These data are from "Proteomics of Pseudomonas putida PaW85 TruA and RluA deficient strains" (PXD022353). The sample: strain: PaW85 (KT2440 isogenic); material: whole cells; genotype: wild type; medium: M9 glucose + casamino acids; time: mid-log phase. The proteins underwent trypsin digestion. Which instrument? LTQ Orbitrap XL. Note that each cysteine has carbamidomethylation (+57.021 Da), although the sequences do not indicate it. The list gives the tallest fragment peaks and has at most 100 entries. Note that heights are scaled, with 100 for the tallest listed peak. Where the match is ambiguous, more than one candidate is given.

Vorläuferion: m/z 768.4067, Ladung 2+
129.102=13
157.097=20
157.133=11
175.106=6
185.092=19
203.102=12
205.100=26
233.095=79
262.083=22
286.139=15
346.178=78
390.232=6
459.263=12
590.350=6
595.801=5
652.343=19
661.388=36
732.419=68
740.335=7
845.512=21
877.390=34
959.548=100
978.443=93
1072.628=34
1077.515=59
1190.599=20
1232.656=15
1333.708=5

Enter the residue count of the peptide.
15 residues in total.

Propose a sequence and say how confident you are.
1. TTTCINLAASLAATK [almost certain, 99%]

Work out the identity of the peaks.
129.102 -> y1-H2O | 175.106 -> a2 | 185.092 -> b2-H2O | 203.102 -> b2 | 262.083 -> internal TC | 286.139 -> b3-H2O | 390.232 -> y4 | 590.350 -> y6 | 661.388 -> y7 | 732.419 -> y8 | 845.512 -> y9 | 959.548 -> y10 | 1072.628 -> y11 | 1232.656 -> y12 | 1333.708 -> y13

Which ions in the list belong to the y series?
y4, y6, y7, y8, y9, y10, y11, y12 and y13.

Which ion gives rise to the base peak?
The ion y10 accounts for m/z 959.548: the last 10 residues (NLAASLAATK), charge 1+.

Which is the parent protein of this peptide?
Uncharacterized protein PP_0002 (PP_0002, P0A149), residues 17 to 31.